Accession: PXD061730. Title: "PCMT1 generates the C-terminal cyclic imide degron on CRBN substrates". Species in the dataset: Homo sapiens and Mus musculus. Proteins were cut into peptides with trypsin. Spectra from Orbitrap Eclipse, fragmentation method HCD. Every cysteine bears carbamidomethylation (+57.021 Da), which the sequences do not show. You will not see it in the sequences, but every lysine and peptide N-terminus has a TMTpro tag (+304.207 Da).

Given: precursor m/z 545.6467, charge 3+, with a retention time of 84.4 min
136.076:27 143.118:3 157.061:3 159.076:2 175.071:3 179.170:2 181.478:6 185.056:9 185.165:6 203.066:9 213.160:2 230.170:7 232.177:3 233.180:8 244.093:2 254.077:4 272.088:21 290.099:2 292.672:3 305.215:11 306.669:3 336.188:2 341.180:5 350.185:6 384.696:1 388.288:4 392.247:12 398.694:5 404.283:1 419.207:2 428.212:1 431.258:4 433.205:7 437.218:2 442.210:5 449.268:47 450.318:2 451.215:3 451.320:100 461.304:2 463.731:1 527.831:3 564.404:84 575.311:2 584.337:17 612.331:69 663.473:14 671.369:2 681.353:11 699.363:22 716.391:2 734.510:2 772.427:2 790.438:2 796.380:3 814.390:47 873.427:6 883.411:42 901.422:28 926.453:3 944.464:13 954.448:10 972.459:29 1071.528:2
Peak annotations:
ion	m/z
immonium Y	136.076
int. SA	159.076
int. SD-28	175.071
int. SD-18	185.056
int. VL-28	185.165
int. SD	203.066
int. VL	213.160
int. SDS-18	272.088
int. SDS	290.099
tag ion	305.215
b1	392.247
b2-18	431.258
b2	449.268
y1	451.320
y2	564.404
a3	584.337
b3	612.331
y3	663.473
a4	671.369
b4-18	681.353
b4	699.363
y4	734.510
b5-18	796.380
b5	814.390
a6	873.427
b6-18	883.411
b6	901.422
a7	944.464
b7-18	954.448
b7	972.459
b8	1071.528
Interpretation: SGYSDSAVLK [near certain]
Modified residues: only the fixed ones; Molecular formula: C60[13C]14H121N13[15N]4O23; Theoretical neutral mass: 1633.9172 Da; Precursor error: +0.6 ppm; Bonds covered: 9 of 9; Neutral mass: 1633.918 Da; Residues whose order the peaks leave open: none